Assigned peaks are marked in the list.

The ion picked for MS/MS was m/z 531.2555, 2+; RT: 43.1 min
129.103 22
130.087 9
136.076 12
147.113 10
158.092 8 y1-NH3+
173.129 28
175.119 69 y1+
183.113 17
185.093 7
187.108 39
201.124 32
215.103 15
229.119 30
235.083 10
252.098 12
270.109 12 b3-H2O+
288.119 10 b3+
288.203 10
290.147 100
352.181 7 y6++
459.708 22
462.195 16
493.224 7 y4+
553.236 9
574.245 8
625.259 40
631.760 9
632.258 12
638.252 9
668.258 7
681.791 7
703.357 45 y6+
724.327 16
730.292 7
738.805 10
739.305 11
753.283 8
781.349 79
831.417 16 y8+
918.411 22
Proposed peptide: [+42.0106]-STGAPLSAC[+57.0215]R (0.80)
Measured neutral mass: 1060.496 Da

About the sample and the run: Material from Bombyx mori was analysed. Recorded for this sample: material: whole animal; time: pupa, day 3 post-pupation; stage: pupa. Protease used: trypsin. Instrument = Orbitrap Exploris 480; fragmentation = HCD.